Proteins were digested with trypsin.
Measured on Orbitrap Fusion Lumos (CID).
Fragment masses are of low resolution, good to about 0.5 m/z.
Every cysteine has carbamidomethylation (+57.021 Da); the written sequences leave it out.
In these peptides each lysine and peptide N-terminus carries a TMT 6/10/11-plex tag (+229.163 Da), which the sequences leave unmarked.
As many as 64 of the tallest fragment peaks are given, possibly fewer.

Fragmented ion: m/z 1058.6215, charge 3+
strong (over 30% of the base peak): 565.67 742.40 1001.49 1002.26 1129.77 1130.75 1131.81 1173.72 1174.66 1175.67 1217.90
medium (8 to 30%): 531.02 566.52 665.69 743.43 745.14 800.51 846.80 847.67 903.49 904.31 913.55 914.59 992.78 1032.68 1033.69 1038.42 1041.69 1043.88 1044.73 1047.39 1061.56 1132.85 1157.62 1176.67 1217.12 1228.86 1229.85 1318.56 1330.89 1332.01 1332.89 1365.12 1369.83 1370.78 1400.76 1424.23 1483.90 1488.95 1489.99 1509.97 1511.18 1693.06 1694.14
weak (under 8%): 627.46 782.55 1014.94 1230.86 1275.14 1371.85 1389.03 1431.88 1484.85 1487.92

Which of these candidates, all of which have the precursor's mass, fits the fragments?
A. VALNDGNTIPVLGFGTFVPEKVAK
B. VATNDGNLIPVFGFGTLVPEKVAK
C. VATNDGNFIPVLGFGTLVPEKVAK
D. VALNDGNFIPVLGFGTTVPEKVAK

D

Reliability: 0.99
Explained peaks:
565.67: y6^2
627.46: b4
665.69: y8^2
742.40: b5
782.55: b6-NH3
846.80: y12^2
903.49: y13^2 or y4
913.55: b7
1001.49: y15^2
1032.68: y5
1033.69: y5+i
1129.77: y6
1173.72: b9
1217.12: y19^2
1228.86: y7
1369.83: b11
1487.92: y10